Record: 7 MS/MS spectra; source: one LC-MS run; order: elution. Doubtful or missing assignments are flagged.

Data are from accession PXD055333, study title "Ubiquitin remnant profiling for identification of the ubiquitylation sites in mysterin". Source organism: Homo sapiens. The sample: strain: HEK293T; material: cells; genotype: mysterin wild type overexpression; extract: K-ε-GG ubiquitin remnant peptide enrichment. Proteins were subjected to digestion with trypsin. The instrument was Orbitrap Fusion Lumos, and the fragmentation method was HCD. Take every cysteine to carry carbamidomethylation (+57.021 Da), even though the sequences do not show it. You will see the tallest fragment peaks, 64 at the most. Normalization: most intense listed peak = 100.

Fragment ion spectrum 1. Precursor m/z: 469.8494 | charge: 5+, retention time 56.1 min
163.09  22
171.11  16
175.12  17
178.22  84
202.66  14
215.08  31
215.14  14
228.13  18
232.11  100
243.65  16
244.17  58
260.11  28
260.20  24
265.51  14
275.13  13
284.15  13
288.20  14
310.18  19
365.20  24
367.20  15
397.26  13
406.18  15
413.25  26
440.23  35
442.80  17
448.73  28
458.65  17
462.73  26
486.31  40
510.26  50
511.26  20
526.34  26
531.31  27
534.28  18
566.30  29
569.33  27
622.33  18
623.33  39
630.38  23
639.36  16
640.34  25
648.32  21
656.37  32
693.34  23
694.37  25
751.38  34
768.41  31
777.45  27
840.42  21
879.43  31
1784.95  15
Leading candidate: CVQTAHNILK(gg)GLQQENHLK [strong]
Modifications: a diglycine remnant of ubiquitin on K10
Species: Homo sapiens
Residues whose order the peaks leave open: C1-V2, Q3-N7, I8-L12, E15-H17, L18-K19
Peaks accounted for:
163.09  22 <?>
171.11  16 <?>
175.12  17 <?>
178.22  84 <?>
202.66  14 <?>
215.08  31 <?>
215.14  14 <?>
228.13  18 <?>
232.11  100 <a2>
243.65  16 <?>
244.17  58 <?>
260.11  28 <b2>
260.20  24 <y2>
265.51  14 <?>
275.13  13 <?>
284.15  13 <?>
288.20  14 <?>
310.18  19 <?>
365.20  24 <HNI internal>
367.20  15 <?>
397.26  13 <?>
406.18  15 <b7++>
413.25  26 <LK(gg)G internal>
440.23  35 <?>
442.80  17 <?>
448.73  28 <y7++>
458.65  17 <?>
462.73  26 <?>
486.31  40 <?>
510.26  50 <b9-H2O++>
511.26  20 <?>
526.34  26 <ILK(gg)G internal>
531.31  27 <?>
534.28  18 <?>
566.30  29 <?>
569.33  27 <?>
622.33  18 <y5-H2O>
623.33  39 <?>
630.38  23 <?>
639.36  16 <?>
640.34  25 <y5>
648.32  21 <?>
656.37  32 <?>
693.34  23 <?>
694.37  25 <?>
751.38  34 <?>
768.41  31 <y6>
777.45  27 <?>
840.42  21 <?>
879.43  31 <y7-NH3>
1784.95  15 <?>

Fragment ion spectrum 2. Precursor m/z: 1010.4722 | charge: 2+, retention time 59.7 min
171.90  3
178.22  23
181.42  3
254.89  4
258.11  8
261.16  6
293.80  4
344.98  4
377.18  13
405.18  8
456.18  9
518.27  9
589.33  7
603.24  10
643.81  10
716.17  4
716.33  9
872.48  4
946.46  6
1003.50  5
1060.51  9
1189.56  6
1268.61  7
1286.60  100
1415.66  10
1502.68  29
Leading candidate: AADFLSEPEGGPEMAK(gg)EK [very strong]
Modifications: a diglycine remnant of ubiquitin on K16
Species: Homo sapiens
Residues whose order the peaks leave open: A1-D3, P12-M14, A15-K18
Peaks accounted for:
171.90  3 <?>
178.22  23 <?>
181.42  3 <?>
254.89  4 <?>
258.11  8 <b3>
261.16  6 <?>
293.80  4 <?>
344.98  4 <?>
377.18  13 <a4>
405.18  8 <b4>
456.18  9 <?>
518.27  9 <b5>
589.33  7 <y4>
603.24  10 <?>
643.81  10 <y11++>
716.17  4 <?>
716.33  9 <b7-H2O>
872.48  4 <?>
946.46  6 <y7>
1003.50  5 <y8>
1060.51  9 <y9>
1189.56  6 <y10>
1268.61  7 <y11-H2O>
1286.60  100 <y11>
1415.66  10 <y12>
1502.68  29 <y13>

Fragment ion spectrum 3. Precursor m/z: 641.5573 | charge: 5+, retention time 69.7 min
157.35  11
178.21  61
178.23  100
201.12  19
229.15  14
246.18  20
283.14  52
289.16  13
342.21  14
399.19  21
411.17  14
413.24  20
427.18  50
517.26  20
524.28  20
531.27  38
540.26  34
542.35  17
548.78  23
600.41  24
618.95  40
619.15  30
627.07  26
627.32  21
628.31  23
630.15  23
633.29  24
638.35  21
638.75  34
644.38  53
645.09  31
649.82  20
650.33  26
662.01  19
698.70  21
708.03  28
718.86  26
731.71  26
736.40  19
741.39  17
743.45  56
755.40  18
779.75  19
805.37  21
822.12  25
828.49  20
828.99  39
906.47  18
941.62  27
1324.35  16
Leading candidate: DRVEQIKEYHHLHQAVHAAK(gg)VILQVK [strong]
Modifications: a diglycine remnant of ubiquitin on K20
Species: Homo sapiens
Residues whose order the peaks leave open: D1-Q5, K7-H10, H11-L12, H13-V16, K20-V21, L23-Q24, V25-K26
Peaks accounted for:
157.35  11 <?>
178.21  61 <?>
178.23  100 <?>
201.12  19 <?>
229.15  14 <y2-NH3>
246.18  20 <y2>
283.14  52 <?>
289.16  13 <?>
342.21  14 <?>
399.19  21 <?>
411.17  14 <?>
413.24  20 <?>
427.18  50 <?>
517.26  20 <?>
524.28  20 <?>
531.27  38 <?>
540.26  34 <?>
542.35  17 <y9++>
548.78  23 <?>
600.41  24 <y5>
618.95  40 <?>
619.15  30 <?>
627.07  26 <?>
627.32  21 <?>
628.31  23 <b5>
630.15  23 <?>
633.29  24 <?>
638.35  21 <?>
638.75  34 <?>
644.38  53 <?>
645.09  31 <?>
649.82  20 <b10++>
650.33  26 <b10++ iso1>
662.01  19 <b16+++>
698.70  21 <?>
708.03  28 <?>
718.86  26 <?>
731.71  26 <?>
736.40  19 <?>
741.39  17 <b6>
743.45  56 <?>
755.40  18 <?>
779.75  19 <?>
805.37  21 <?>
822.12  25 <?>
828.49  20 <y14++>
828.99  39 <y14++ iso1>
906.47  18 <b22+++>
941.62  27 <y7>
1324.35  16 <?>

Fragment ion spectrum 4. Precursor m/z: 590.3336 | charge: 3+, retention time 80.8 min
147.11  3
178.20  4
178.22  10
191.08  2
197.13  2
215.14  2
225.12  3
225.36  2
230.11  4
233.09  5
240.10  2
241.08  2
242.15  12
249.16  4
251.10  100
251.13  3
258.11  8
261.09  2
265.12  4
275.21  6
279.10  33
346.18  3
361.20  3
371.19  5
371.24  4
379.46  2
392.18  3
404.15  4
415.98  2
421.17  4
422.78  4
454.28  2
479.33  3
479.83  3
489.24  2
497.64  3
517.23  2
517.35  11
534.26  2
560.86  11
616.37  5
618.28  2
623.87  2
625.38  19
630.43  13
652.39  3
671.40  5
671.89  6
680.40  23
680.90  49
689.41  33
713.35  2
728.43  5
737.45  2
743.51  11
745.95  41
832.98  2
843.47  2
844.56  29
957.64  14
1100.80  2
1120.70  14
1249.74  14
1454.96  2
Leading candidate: DYIQEYLTLLK(gg)KK [strong]; else DYIQEYLTLLKK(gg)K [very weak]
Modifications: a diglycine remnant of ubiquitin on K11
Species: Homo sapiens
Residues whose order the peaks leave open: D1-Y2
Peaks accounted for (top candidate):
147.11  3 <y1>
178.20  4 <?>
178.22  10 <?>
191.08  2 <?>
197.13  2 <LT-H2O internal>
215.14  2 <LT internal>
225.12  3 <?>
225.36  2 <?>
230.11  4 <QE-CO internal>
233.09  5 <?>
240.10  2 <QE-H2O internal>
241.08  2 <?>
242.15  12 <IQ internal>
249.16  4 <?>
251.10  100 <a2>
251.13  3 <?>
258.11  8 <QE internal>
261.09  2 <b2-H2O>
265.12  4 <?>
275.21  6 <y2>
279.10  33 <b2>
346.18  3 <?>
361.20  3 <?>
371.19  5 <IQE internal>
371.24  4 <K(gg)K internal>
379.46  2 <?>
392.18  3 <b3>
404.15  4 <?>
415.98  2 <?>
421.17  4 <QEY internal>
422.78  4 <y6++>
454.28  2 <?>
479.33  3 <y7++>
479.83  3 <y7++ iso1>
489.24  2 <?>
497.64  3 <y11+++>
517.23  2 <?>
517.35  11 <y3>
534.26  2 <YIQE internal>
560.86  11 <y8++>
616.37  5 <y9-H2O++>
618.28  2 <?>
623.87  2 <?>
625.38  19 <y9++>
630.43  13 <y4>
652.39  3 <?>
671.40  5 <?>
671.89  6 <?>
680.40  23 <y10-H2O++>
680.90  49 <y10-NH3++>
689.41  33 <y10++>
713.35  2 <?>
728.43  5 <?>
737.45  2 <?>
743.51  11 <y5>
745.95  41 <y11++>
832.98  2 <?>
843.47  2 <?>
844.56  29 <y6>
957.64  14 <y7>
1100.80  2 <?>
1120.70  14 <y8>
1249.74  14 <y9>
1454.96  2 <?>

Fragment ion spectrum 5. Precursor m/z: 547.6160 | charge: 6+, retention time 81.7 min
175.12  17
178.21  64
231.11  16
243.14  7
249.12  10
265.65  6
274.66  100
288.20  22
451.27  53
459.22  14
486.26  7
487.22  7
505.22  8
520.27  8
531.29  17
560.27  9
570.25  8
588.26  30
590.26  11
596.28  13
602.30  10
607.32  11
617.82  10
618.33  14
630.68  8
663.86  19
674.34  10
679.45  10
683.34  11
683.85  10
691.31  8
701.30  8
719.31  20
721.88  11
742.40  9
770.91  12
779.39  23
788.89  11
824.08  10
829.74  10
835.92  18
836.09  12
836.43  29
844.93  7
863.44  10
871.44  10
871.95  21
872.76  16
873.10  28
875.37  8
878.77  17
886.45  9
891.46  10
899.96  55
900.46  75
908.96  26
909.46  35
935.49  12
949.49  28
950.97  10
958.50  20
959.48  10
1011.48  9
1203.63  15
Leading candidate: EFVTHPK(gg)WAHLDIAGVMTNKDEVPYLR [strong]
Modifications: a diglycine remnant of ubiquitin on K7
Species: Homo sapiens
Residues whose order the peaks leave open: E1-T4, H5-H10, L11-I13, A14-G15, T18-K20, D21-E22
Peaks accounted for:
175.12  17 <y1>
178.21  64 <?>
231.11  16 <?>
243.14  7 <NK internal>
249.12  10 <a2>
265.65  6 <?>
274.66  100 <y4++>
288.20  22 <y2>
451.27  53 <y3>
459.22  14 <b4-H2O>
486.26  7 <?>
487.22  7 <?>
505.22  8 <?>
520.27  8 <?>
531.29  17 <y4-NH3>
560.27  9 <?>
570.25  8 <?>
588.26  30 <?>
590.26  11 <?>
596.28  13 <b5-H2O>
602.30  10 <?>
607.32  11 <?>
617.82  10 <y10++>
618.33  14 <?>
630.68  8 <?>
663.86  19 <?>
674.34  10 <b10++>
679.45  10 <?>
683.34  11 <y11++>
683.85  10 <?>
691.31  8 <?>
701.30  8 <?>
719.31  20 <?>
721.88  11 <b11-H2O++>
742.40  9 <?>
770.91  12 <?>
779.39  23 <b12-H2O++>
788.89  11 <?>
824.08  10 <?>
829.74  10 <?>
835.92  18 <b13-H2O++>
836.09  12 <?>
836.43  29 <b13-NH3++>
844.93  7 <b13++>
863.44  10 <?>
871.44  10 <b14-H2O++>
871.95  21 <b14-NH3++>
872.76  16 <?>
873.10  28 <?>
875.37  8 <?>
878.77  17 <b22+++>
886.45  9 <?>
891.46  10 <y7>
899.96  55 <b15-H2O++>
900.46  75 <b15-NH3++>
908.96  26 <b15++>
909.46  35 <b15++ iso1>
935.49  12 <y23+++>
949.49  28 <b16-H2O++>
950.97  10 <?>
958.50  20 <b16++>
959.48  10 <?>
1011.48  9 <?>
1203.63  15 <?>

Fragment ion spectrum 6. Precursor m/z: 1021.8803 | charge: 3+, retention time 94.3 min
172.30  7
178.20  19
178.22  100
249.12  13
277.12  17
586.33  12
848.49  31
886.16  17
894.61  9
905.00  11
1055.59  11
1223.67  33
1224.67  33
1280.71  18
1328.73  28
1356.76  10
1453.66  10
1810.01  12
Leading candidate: EFMPPGLQELIPFVK(gg)PAPIEQEPSKK [weak]
Peaks accounted for:
172.30  7 <?>
178.20  19 <?>
178.22  100 <?>
249.12  13 <a2>
277.12  17 <b2>
586.33  12 <?>
848.49  31 <?>
886.16  17 <y23+++>
894.61  9 <?>
905.00  11 <y15++>
1055.59  11 <y9>
1223.67  33 <y11>
1224.67  33 <y11 iso1>
1280.71  18 <?>
1328.73  28 <y23++>
1356.76  10 <?>
1453.66  10 <?>
1810.01  12 <?>

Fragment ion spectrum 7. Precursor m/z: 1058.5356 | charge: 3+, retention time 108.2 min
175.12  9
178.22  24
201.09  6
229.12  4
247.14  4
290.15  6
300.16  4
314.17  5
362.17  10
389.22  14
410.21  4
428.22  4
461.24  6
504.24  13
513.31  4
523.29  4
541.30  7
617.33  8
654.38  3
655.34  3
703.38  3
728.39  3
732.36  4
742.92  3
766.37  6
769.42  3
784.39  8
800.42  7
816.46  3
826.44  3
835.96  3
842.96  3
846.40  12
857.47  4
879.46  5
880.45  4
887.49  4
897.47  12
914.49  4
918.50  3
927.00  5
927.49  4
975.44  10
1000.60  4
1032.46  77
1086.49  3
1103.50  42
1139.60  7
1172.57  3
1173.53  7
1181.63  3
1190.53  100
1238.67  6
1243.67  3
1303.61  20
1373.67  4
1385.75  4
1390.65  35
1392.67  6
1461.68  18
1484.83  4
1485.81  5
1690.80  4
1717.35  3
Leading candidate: EALGGINELK(gg)VFVDLASISAGENDIDVDR [very strong]
Modifications: a diglycine remnant of ubiquitin on K10
Species: Homo sapiens
Residues whose order the peaks leave open: E1-A2
Peaks accounted for:
175.12  9 <y1>
178.22  24 <?>
201.09  6 <b2>
229.12  4 <DL internal>
247.14  4 <?>
290.15  6 <y2>
300.16  4 <y5-H2O++>
314.17  5 <b3>
362.17  10 <FVD internal>
389.22  14 <y3>
410.21  4 <b5-H2O>
428.22  4 <b5>
461.24  6 <VFVD internal>
504.24  13 <y4>
513.31  4 <a6>
523.29  4 <b6-H2O>
541.30  7 <b6>
617.33  8 <y5>
654.38  3 <?>
655.34  3 <b7>
703.38  3 <?>
728.39  3 <?>
732.36  4 <y6>
742.92  3 <b13++>
766.37  6 <b8-H2O>
769.42  3 <?>
784.39  8 <b8>
800.42  7 <b14++>
816.46  3 <?>
826.44  3 <?>
835.96  3 <?>
842.96  3 <?>
846.40  12 <y7>
857.47  4 <?>
879.46  5 <b9-H2O>
880.45  4 <b9-NH3>
887.49  4 <?>
897.47  12 <b9>
914.49  4 <?>
918.50  3 <?>
927.00  5 <b17-H2O++>
927.49  4 <b17-NH3++>
975.44  10 <y8>
1000.60  4 <?>
1032.46  77 <y9>
1086.49  3 <y10-NH3>
1103.50  42 <y10>
1139.60  7 <b10>
1172.57  3 <?>
1173.53  7 <?>
1181.63  3 <?>
1190.53  100 <y11>
1238.67  6 <b11>
1243.67  3 <?>
1303.61  20 <y12>
1373.67  4 <?>
1385.75  4 <b12>
1390.65  35 <y13>
1392.67  6 <?>
1461.68  18 <y14>
1484.83  4 <b13>
1485.81  5 <?>
1690.80  4 <?>
1717.35  3 <?>